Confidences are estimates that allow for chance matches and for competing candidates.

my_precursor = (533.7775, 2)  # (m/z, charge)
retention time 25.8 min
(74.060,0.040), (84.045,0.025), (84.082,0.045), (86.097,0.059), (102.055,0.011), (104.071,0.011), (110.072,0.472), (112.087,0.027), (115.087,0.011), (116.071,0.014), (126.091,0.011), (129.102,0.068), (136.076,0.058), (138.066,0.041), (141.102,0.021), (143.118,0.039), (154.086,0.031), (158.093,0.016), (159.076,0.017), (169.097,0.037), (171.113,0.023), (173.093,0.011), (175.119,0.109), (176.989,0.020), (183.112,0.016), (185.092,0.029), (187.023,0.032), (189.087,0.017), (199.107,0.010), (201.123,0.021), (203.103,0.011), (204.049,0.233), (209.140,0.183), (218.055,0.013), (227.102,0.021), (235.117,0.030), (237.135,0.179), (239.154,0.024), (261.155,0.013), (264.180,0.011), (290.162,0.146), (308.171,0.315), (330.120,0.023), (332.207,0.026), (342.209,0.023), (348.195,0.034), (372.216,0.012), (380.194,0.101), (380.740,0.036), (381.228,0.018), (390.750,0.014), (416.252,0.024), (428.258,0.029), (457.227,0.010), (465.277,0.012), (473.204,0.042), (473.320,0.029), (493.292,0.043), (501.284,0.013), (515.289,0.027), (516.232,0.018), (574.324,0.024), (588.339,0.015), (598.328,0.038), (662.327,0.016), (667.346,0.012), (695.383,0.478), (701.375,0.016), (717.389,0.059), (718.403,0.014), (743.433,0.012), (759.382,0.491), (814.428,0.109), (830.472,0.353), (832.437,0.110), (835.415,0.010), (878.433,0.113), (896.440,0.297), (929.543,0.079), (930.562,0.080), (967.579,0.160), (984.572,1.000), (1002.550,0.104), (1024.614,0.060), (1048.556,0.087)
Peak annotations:
y7	759.382
y7-CH4SO	695.383
immonium H	110.072
b3	308.171
y8	896.440
b3-H2O	290.162
y8-H2O	878.433
y8-CH4SO	832.437
y1	175.119
y7^2	380.194
a2	143.118
y6-CH4SO	598.328
y7-CH4SO^2	348.195
y4	428.258
immonium R-NH3	112.087
y5	515.289
b2	171.113
y1-NH3	158.093
y6	662.327
b8	835.415
Rank 1: AVHPM[Oxidation]SPVGR - near certain
Modified residues: oxidation on M5
Molecular formula: C45H75N15O13S
Calculated monoisotopic mass: 1065.5389 Da
Error: +1.4 ppm
Explained intensity: 43%
Backbone bonds with an ion: 7 of 9
Taxon: Homo sapiens
Order not shown by the fragments: A1-V2, P7-V8
Likely also present: HVIEDIKGR, 2+, precursor 533.80. Ions: b2 237.135, y4 473.320, y6 717.389, y7 830.472, y8 929.543

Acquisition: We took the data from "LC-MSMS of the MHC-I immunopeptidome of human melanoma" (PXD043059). The sample is from Homo sapiens. Prep note: protease digestion skipped. Data were collected on orbitrap.